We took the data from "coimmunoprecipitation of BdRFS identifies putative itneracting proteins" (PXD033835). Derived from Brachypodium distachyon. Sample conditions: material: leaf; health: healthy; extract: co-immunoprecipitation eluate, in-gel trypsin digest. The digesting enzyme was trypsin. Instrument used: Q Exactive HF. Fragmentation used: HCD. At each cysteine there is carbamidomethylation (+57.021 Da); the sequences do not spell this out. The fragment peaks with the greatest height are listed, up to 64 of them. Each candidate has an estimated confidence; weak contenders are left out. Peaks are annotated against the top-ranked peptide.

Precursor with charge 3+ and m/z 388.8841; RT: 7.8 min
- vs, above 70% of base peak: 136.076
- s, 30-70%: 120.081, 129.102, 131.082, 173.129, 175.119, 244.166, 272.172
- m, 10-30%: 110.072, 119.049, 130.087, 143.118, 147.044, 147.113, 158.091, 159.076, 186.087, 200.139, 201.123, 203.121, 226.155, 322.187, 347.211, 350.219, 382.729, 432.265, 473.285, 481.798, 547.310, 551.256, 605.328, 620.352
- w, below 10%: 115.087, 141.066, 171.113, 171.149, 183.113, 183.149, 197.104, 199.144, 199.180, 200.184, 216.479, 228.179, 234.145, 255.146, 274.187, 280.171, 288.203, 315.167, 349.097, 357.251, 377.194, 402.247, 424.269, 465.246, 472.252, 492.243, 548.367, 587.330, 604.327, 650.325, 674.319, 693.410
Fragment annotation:
| m/z | ion |
|---|---|
| 129.10 | y1-H2O |
| 131.08 | a2 |
| 244.17 | y2 |
| 110.07 | H immonium |
| 147.11 | y1 |
| 159.08 | b2 |
| 130.09 | y1-NH3 |
| 226.16 | y2-H2O |
| 350.22 | internal IHV |
| 141.07 | b2-H2O |
| 402.25 | y7-H2O++ |
| 465.25 | internal DIHV |
| 357.25 | y3 |
Top hit: SANADIHVIPK
P(correct): 90%
Elemental formula: C51H85N15O16 | Monoisotopic mass: 1163.6299 Da | Precursor mass error: +0.5 ppm | Explained intensity: 29% | Bond coverage: 4 of 10 | From protein: Pyruvate kinase (LOC100830749, I1I6C4) | Residues: 291-301 | Observed mass: 1163.630 Da